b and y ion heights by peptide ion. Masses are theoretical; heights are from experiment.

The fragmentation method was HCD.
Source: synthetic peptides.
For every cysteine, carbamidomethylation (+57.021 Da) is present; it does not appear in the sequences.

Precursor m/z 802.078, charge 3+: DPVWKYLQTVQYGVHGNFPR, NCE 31
175.119 6 y1
213.087 43 b2
272.172 23 y2
312.155 83 b3
364.185 58 y6++
413.720 6 y7++
419.240 9 y3
442.230 18 y8++
498.235 33 b4
515.771 3 b8++
523.762 28 y9++
533.283 13 y4
566.295 8 b9++
587.791 15 y10++
590.305 78 y5
626.330 6 b5
637.325 14 y11++
679.859 8 b11++
687.849 22 y12++
727.363 89 y6
751.879 18 y13++
789.393 17 b6
808.421 36 y14++
826.432 20 y7
883.453 100 y8
889.952 45 y15++
902.477 15 b7
954.000 55 y16++
1030.536 12 b8
1046.517 78 y9
1047.039 37 y17++
1096.574 6 y18++
1131.583 11 b9
1174.575 74 y10
1230.652 9 b10
1273.644 19 y11
1358.710 3 b11
1374.691 15 y12
1502.750 10 y13

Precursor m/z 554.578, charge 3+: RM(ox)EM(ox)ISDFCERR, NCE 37
166.114 34 y2++
175.119 16 y1
230.635 2 y3++
290.615 2 b4++
310.650 3 y4++
331.220 4 y2
347.157 2 b5++
384.185 100 y5++
433.186 5 b3
441.698 4 y6++
460.263 1 y3
485.214 3 y7++
541.756 4 y8++
580.222 4 b4
620.293 2 y4
767.362 31 y5
895.365 2 b7

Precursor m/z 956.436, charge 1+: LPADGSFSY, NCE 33
182.081 7 y1
211.144 50 b2
269.113 23 y2
282.181 21 b3
397.208 62 b4
416.182 10 y3
454.230 25 b5
541.262 37 b6
560.235 3 y5
675.262 8 y6
688.330 18 b7
746.299 7 y7
775.362 18 b8
843.352 100 y8

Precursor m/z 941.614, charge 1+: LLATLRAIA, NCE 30
227.175 22 b2
298.213 19 b3
399.260 40 b4
430.277 12 y4
512.344 11 b5
543.361 20 y5
644.409 8 y6
668.445 100 b6
715.446 11 y7
739.482 42 b7
852.567 56 b8

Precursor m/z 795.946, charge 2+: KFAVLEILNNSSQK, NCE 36
147.113 23 y1
275.171 19 y2
276.171 26 b2
347.208 37 b3
362.203 49 y3
446.276 42 b4
449.235 49 y4
559.360 23 b5
563.278 53 y5
677.321 93 y6
688.403 26 b6
790.405 100 y7
801.487 28 b7
903.489 63 y8
914.571 14 b8
1028.614 7 b9
1032.532 74 y9
1142.657 2 b10
1145.616 88 y10
1244.684 30 y11
1315.722 37 y12
1316.721 14 b12
1462.790 14 y13

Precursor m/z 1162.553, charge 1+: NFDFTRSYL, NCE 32
262.119 27 b2
377.146 22 b3
524.214 6 b4
639.346 10 y5
781.363 19 b6
786.414 100 y6
868.395 11 b7
901.441 8 y7
1031.458 9 b8

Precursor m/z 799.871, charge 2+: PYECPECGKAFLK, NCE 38
147.113 26 y1
260.197 21 y2
261.123 100 b2
390.166 56 b3
407.265 14 y3
478.302 17 y4
525.276 14 y9++
550.197 24 b4
605.291 4 y10++
606.397 8 y5
663.419 18 y6
669.813 2 y11++
670.276 2 b11++
776.292 6 b6
823.449 26 y7
936.323 2 b7
952.492 12 y8
1049.545 67 y9
1121.439 2 b9
1209.575 18 y10
1338.618 11 y11
1501.681 8 y12

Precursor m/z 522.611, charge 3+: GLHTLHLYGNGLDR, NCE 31
171.113 4 b2
175.119 26 y1
308.172 13 b3
330.185 57 b6++
386.727 26 b7++
397.693 4 y7++
403.230 2 y3
409.219 7 b4
460.251 24 y4
496.769 4 b9++
522.303 17 b5
522.765 23 y9++
553.791 2 b10++
574.294 16 y5
579.307 4 y10++
582.301 3 b11++
629.831 17 y11++
631.316 96 y6
659.362 39 b6
696.357 2 b13++
698.360 26 y12++
772.446 9 b7
794.379 100 y7
907.463 28 y8
1044.522 6 y9
1157.606 2 y10
1258.654 1 y11

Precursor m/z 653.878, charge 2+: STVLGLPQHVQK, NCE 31
147.113 5 y1
189.087 15 b2
275.171 5 y2
288.155 22 b3
368.709 7 y6++
374.240 4 y3
401.239 4 b4
425.251 2 y7++
453.761 3 y8++
458.261 10 b5
510.303 7 y9++
511.299 13 y4
559.838 4 y10++
571.345 2 b6
639.357 2 y5
736.410 100 y6
849.494 11 y7
906.516 66 y8
933.515 2 b9
1019.600 33 y9
1032.584 4 b10
1118.668 6 y10
1160.642 2 b11

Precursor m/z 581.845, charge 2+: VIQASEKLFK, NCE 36
147.113 36 y1
213.160 50 b2
294.181 31 y2
341.218 22 b3
376.221 6 y6++
407.265 27 y3
411.740 3 y7++
412.255 6 b4
475.769 12 y8++
532.311 15 y9++
535.360 30 y4
628.330 1 b6
664.403 12 y5
751.435 55 y6
822.472 100 y7
869.509 7 b8
950.531 68 y8
1063.615 6 y9

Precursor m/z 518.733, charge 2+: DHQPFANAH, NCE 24
156.077 51 y1
227.114 5 y2
253.093 85 b2
341.157 5 y3
381.152 80 b3
412.194 7 y4
461.220 18 y8++
559.262 4 y5
656.315 100 y6
696.310 3 b6
784.374 10 y7
881.390 17 b8